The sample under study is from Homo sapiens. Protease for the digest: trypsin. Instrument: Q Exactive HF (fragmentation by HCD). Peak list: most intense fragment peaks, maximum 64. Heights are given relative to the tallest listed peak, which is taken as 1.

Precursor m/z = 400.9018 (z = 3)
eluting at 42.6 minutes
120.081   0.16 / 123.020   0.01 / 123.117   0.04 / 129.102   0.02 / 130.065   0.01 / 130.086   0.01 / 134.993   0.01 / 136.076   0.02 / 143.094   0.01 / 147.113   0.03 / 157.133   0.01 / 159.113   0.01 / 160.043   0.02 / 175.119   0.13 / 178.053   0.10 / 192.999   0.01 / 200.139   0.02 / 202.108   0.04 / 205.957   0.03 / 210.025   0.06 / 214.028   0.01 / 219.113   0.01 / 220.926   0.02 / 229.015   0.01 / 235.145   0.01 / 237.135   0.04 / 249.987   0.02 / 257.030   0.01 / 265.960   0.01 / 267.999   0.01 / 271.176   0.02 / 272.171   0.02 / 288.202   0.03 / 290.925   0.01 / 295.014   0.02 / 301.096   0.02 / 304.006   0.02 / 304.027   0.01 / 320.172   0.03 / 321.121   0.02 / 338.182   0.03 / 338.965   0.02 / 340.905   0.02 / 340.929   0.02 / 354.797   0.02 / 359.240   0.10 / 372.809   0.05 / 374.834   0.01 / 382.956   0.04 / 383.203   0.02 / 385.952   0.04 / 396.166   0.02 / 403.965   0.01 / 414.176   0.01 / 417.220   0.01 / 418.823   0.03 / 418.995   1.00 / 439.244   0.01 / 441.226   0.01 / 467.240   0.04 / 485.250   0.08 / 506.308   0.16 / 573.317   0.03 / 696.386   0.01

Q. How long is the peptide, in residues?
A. 10 residues in total.

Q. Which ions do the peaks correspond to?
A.
- 175.119: y1 +R
- 288.202: y2 +I
- 359.240: y3 +A
- 506.308: y4 +F
- 237.135: b2 +VH
- 338.182: b3 +T
- 485.250: b4 +F
- 271.176: y2-NH3
- 320.172: b3-H2O
- 467.240: b4-H2O
- 120.081: imm. F

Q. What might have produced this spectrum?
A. VHTFPLFAIR
Assignment confidence: 0.99
Not ruled out: -

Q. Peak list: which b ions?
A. b2, b3 and b4.